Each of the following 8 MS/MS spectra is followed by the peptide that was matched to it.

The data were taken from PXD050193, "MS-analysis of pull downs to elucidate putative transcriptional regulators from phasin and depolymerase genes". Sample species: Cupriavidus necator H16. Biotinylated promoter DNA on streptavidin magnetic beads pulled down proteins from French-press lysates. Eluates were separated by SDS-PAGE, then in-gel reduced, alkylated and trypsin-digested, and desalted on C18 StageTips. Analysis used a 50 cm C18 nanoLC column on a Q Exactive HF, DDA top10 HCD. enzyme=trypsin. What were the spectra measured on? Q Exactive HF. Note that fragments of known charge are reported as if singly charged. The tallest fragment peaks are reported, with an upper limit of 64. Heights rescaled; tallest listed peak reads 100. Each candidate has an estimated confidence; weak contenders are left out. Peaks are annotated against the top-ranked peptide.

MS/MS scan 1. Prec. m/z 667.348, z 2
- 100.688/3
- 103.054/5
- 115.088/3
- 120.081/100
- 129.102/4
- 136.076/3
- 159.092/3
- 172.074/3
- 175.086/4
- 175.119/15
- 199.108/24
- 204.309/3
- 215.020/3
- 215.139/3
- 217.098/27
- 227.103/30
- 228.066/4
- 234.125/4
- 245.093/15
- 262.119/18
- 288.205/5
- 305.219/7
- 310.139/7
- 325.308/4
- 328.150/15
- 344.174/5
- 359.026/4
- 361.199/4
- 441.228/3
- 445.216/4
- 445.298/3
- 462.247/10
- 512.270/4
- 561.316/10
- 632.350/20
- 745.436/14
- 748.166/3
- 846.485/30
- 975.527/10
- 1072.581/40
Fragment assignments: 175.119 is y1; 361.199 is y2; 462.247 is y3; 561.316 is y4; 632.350 is y5; 745.436 is y6; 846.485 is y7; 975.527 is y8; 1072.581 is y9; 262.119 is b2; 344.174 is y2-NH3; 445.216 is y3-NH3; 245.093 is b2-NH3; 234.125 is a2; 199.108 is internal-PE-CO; 215.139 is internal-TL; 227.103 is internal-PE; 310.139 is internal-PET-H2O; 328.150 is internal-PET; 512.270 is internal-PETLA; 120.081 is F immonium; 159.092 is W immonium
Possible identities:
1. FNPETLAVTWR	almost certain
Protein match: UvrABC system protein A (uvrA2, Q0K0W6); Position in protein: 1762-1772

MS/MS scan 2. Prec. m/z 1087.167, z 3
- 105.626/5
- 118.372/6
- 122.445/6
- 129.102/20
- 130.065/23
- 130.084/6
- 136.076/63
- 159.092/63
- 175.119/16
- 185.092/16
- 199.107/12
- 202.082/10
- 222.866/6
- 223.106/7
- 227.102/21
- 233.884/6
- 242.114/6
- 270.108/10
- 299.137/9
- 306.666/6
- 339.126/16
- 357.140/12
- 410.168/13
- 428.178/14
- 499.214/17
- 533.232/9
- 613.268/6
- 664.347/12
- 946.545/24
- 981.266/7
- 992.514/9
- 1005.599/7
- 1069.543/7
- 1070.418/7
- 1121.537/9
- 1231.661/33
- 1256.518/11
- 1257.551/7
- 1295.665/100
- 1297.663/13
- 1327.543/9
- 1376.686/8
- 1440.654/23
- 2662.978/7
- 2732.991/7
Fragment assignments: 1295.665 is y12; 270.108 is b3; 357.140 is b4; 428.178 is b5; 499.214 is b6; 1256.518 is b13; 1327.543 is b14; 129.102 is y1-H2O; 130.084 is y1-NH3; 1231.661 is y12-CH4SO; 339.126 is b4-H2O; 410.168 is b5-H2O; 185.092 is a2; 242.114 is a3; 199.107 is internal-PE-CO; 202.082 is internal-NS; 227.102 is internal-PE; 136.076 is Y immonium; 159.092 is W immonium
Possible identities:
1. DPGSAANGGDLDWANSSSYVPEFSAAM[+15.9949]TGLKK	highly likely
Protein match: peptidylprolyl isomerase (H16_A1514, Q0KBH5); Position in protein: 167-198

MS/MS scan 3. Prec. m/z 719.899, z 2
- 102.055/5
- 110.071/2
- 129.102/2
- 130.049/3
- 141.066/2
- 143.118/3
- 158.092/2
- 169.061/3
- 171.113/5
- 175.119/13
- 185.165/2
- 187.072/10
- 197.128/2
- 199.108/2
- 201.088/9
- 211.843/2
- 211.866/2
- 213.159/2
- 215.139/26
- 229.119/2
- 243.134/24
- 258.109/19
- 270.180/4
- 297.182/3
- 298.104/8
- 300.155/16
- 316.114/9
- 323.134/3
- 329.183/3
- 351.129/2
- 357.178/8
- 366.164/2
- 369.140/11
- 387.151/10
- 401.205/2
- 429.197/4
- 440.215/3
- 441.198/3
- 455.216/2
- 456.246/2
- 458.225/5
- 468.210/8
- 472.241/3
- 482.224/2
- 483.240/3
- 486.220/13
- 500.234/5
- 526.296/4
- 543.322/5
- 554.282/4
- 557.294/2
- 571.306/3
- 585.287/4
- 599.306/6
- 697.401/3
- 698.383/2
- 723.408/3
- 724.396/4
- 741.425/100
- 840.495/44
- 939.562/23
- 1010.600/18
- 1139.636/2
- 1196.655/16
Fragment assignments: 175.119 is y1; 543.322 is y5; 741.425 is y7; 840.495 is y8; 939.562 is y9; 1010.600 is y10; 1139.636 is y11; 1196.655 is y12; 243.134 is b2; 300.155 is b3; 429.197 is b4; 500.234 is b5; 599.306 is b6; 158.092 is y1-NH3; 526.296 is y5-NH3; 723.408 is y7-H2O; 724.396 is y7-NH3; 482.224 is b5-H2O; 215.139 is a2; 401.205 is a4; 472.241 is a5; 571.306 is a6; 143.118 is internal-AV-CO; 169.061 is internal-EG-H2O; 171.113 is internal-AV; 187.072 is internal-EG; 197.128 is internal-VP; 199.108 is internal-PT; 201.088 is internal-EA; 258.109 is internal-GEA; 270.180 is internal-AVV; 298.104 is internal-EGE-H2O; 316.114 is internal-EGE; 357.178 is internal-GEAV; 387.151 is internal-EGEA; 102.055 is E immonium
Possible identities:
1. IEGEAVVPTPASLR	almost certain
Protein match: Hsp20/alpha crystallin family protein (ibpA2, Q0KBR2); Position in protein: 73-86

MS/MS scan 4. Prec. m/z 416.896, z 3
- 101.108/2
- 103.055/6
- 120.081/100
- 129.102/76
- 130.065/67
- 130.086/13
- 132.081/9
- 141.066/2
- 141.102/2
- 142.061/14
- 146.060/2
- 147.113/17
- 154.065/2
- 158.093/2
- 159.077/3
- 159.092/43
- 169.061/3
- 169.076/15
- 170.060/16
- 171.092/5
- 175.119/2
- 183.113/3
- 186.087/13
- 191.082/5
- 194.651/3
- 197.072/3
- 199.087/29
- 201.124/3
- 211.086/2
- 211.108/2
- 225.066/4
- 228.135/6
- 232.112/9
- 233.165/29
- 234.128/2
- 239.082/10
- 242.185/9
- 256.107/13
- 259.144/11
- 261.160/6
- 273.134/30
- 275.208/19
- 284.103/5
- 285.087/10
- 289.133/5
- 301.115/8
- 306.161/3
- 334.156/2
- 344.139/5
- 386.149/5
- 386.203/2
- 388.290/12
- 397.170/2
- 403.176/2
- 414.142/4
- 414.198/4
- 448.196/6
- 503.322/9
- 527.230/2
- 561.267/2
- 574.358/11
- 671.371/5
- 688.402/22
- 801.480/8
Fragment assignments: 147.113 is y1; 275.208 is y2; 388.290 is y3; 194.651 is y3++; 503.322 is y4; 574.358 is y5; 688.402 is y6; 801.480 is y7; 448.196 is b3; 129.102 is y1-H2O; 130.086 is y1-NH3; 671.371 is y6-NH3; 284.103 is b2-NH3; 273.134 is a2; 158.093 is internal-NA-CO; 186.087 is internal-NA; 228.135 is internal-LN; 233.165 is internal-FL-CO; 242.185 is internal-IK; 261.160 is internal-FL; 301.115 is internal-NAD; 306.161 is internal-WF-CO; 334.156 is internal-WF; 414.198 is internal-LNAD; 101.108 is K immonium; 120.081 is F immonium; 159.092 is W immonium
Possible identities:
1. NWFLNADIKK	almost certain
Protein match: OmpW family protein (ompW2, Q0K538); Position in protein: 173-182

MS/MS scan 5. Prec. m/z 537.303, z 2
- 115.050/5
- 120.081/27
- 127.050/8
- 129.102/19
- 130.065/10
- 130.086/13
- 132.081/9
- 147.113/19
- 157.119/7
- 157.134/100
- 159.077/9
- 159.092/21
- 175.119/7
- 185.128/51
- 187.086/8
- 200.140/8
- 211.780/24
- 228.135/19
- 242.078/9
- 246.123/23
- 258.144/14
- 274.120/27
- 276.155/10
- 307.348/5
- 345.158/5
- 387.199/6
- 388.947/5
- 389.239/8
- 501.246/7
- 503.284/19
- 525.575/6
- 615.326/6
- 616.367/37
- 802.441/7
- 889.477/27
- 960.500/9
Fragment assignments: 147.113 is y1; 276.155 is y2; 389.239 is y3; 503.284 is y4; 616.367 is y5; 802.441 is y6; 889.477 is y7; 185.128 is b2; 129.102 is y1-H2O; 130.086 is y1-NH3; 258.144 is y2-H2O; 157.134 is a2; 159.077 is internal-AS; 200.140 is internal-LN-CO; 228.135 is internal-LN; 246.123 is internal-SW-CO; 274.120 is internal-SW; 345.158 is internal-ASW; 387.199 is internal-SWL; 501.246 is internal-SWLN; 159.092 is W immonium
Possible identities:
1. LASWLNLEK	almost certain
Protein match: 30S ribosomal protein S1 (rpsA, Q0KDH6); Position in protein: 97-105

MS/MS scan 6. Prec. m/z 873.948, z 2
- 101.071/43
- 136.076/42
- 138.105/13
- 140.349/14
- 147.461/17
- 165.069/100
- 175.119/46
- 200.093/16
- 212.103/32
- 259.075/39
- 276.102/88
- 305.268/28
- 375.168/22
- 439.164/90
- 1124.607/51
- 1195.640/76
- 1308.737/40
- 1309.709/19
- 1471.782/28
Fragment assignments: 175.119 is y1; 1124.607 is y9; 1195.640 is y10; 1308.737 is y11; 1471.782 is y12; 276.102 is b2; 439.164 is b3; 212.103 is b2-CH4SO; 259.075 is b2-NH3; 375.168 is b3-CH4SO; 101.071 is Q immonium; 136.076 is Y immonium
Possible identities:
1. M[+15.9949]QYLAGQYVEFLLR	highly likely
Protein match: 2-Polyprenylphenol hydroxylase (H16_A3024, Q0K7C2); Position in protein: 130-143

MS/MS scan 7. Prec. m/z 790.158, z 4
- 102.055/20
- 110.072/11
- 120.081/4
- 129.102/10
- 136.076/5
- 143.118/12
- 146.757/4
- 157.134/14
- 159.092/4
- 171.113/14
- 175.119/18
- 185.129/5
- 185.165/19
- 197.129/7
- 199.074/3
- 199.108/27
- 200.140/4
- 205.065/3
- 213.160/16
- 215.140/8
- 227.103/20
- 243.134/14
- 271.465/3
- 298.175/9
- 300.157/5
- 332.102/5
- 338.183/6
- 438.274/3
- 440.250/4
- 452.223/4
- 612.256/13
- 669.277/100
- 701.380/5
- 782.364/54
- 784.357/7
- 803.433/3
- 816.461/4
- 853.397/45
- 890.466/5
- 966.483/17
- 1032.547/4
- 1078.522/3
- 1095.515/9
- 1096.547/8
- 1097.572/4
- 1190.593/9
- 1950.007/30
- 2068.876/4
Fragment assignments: 175.119 is y1; 338.183 is y2; 452.223 is y3; 612.256 is y4; 669.277 is y5; 782.364 is y6; 853.397 is y7; 966.483 is y8; 1095.515 is y9; 213.160 is b2; 701.380 is b7; 816.461 is b17++; 1950.007 is b21; 1190.593 is y10-H2O; 440.250 is b9-H2O++; 185.165 is a2; 143.118 is internal-VA-CO; 157.134 is internal-LA-CO; 171.113 is internal-VA; 185.129 is internal-LA; 197.129 is internal-PV; 205.065 is internal-M[+15.9949]G; 215.140 is internal-LE-CO; 243.134 is internal-LE; 300.157 is internal-LEG; 332.102 is internal-GC[+57.0215]N; 438.274 is internal-PVVAA; 102.055 is E immonium; 110.072 is H immonium; 136.076 is Y immonium
Possible identities:
1. VLEGSSKPVVAAVHSVAM[+15.9949]GGGLELALGC[+57.0215]NYR	highly likely
Protein match: 3-hydroxyacyl-CoA dehydrogenase (H16_A1526, Q0KBG3); Position in protein: 83-113

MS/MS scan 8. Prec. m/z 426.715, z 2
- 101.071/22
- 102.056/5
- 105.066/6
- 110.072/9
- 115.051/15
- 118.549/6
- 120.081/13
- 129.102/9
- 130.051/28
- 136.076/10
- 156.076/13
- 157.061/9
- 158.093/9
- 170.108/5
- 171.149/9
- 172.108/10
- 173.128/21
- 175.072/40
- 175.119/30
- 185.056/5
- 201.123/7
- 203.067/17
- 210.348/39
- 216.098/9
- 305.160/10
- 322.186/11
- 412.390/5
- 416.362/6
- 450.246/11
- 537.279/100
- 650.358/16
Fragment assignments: 175.119 is y1; 322.186 is y2; 450.246 is y3; 537.279 is y4; 650.358 is y5; 203.067 is b2; 158.093 is y1-NH3; 305.160 is y2-NH3; 185.056 is b2-H2O; 175.072 is a2; 173.128 is internal-SI-CO; 201.123 is internal-SI; 216.098 is internal-SQ; 101.071 is Q immonium; 120.081 is F immonium
Possible identities:
1. DSISQFR	almost certain
Protein match: GatB/YqeY domain-containing protein (H16_A2727, Q0K865); Position in protein: 62-68